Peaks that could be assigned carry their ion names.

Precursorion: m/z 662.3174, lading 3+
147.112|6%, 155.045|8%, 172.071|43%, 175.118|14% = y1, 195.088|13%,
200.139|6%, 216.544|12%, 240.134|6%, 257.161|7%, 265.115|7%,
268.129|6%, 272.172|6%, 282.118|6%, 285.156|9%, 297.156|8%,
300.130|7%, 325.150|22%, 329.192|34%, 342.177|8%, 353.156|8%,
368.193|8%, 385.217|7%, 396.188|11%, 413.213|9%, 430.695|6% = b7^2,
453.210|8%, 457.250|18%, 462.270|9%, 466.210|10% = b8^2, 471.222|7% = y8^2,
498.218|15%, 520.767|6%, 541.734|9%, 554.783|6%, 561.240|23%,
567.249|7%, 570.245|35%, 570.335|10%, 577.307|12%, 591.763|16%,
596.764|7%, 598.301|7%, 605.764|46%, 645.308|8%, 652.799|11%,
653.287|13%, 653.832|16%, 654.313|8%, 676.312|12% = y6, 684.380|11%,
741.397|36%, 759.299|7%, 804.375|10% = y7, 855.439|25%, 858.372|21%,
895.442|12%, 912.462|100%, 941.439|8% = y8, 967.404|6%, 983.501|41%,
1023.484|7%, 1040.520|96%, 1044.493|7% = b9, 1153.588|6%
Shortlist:
#1 (+26)-HLNSHMNALHQGMQANR: 0.30

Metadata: Origin (species): Mus musculus. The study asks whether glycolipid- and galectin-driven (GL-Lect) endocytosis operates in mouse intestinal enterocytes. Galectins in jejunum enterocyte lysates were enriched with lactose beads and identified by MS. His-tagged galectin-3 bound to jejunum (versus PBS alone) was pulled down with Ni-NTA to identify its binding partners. Sample details: strain: C57BL/6; material: jejunum enterocytes. Proteins were cut into peptides with trypsin. How were the ions fragmented? By HCD.